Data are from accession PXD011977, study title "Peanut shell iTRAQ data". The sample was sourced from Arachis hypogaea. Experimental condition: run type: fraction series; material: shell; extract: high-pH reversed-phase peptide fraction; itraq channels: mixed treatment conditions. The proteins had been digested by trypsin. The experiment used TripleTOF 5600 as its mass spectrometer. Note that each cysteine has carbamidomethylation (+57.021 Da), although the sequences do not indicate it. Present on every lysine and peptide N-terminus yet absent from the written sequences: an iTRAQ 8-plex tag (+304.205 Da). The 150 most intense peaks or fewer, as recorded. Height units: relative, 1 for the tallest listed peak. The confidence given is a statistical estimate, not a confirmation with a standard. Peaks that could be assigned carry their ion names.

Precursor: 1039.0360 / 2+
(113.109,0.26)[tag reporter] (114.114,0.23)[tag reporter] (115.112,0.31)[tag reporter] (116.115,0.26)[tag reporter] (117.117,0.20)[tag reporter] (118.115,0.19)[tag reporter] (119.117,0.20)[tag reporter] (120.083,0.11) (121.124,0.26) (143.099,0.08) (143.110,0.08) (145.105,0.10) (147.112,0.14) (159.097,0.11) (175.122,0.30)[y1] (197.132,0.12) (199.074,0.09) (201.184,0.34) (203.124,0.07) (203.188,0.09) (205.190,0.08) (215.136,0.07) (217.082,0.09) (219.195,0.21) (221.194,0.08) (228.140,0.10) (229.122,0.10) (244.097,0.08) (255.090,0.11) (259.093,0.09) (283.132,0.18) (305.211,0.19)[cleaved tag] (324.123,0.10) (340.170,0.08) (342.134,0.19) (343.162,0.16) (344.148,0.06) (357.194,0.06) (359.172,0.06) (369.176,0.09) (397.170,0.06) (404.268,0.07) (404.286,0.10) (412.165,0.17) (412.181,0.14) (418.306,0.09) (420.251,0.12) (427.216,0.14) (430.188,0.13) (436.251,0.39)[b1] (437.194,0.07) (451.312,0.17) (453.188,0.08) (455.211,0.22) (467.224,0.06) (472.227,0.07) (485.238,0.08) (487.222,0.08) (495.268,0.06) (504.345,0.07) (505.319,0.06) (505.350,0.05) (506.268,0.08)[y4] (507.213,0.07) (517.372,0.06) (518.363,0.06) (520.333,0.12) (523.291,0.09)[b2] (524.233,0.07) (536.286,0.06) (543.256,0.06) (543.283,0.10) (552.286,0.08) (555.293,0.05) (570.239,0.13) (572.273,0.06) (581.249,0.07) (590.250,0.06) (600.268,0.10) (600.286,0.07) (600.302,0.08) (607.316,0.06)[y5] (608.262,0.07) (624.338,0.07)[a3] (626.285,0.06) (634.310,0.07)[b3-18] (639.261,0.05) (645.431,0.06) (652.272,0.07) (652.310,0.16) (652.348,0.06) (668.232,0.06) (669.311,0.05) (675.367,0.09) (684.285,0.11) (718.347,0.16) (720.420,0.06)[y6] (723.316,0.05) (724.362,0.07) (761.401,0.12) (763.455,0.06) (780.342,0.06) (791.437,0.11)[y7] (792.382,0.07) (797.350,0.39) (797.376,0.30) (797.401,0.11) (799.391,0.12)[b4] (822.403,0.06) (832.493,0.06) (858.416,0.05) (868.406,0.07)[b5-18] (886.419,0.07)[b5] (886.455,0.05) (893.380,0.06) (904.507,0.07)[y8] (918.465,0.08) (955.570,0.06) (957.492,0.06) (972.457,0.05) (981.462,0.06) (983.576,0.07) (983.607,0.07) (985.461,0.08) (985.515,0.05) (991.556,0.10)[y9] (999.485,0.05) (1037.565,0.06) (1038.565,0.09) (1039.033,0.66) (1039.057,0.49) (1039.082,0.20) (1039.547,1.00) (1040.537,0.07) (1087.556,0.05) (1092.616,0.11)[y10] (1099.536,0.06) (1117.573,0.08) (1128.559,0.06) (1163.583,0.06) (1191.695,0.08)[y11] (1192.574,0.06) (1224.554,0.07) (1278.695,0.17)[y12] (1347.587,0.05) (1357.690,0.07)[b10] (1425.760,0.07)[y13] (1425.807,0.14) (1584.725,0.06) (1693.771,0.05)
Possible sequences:
1. MSEFSVTSLALTSMLR (firm)
Formula: C83[13C]7H153N22[15N]O28S2; Monoisotopic mass: 2076.0902 Da; Precursor error: -15.8 ppm; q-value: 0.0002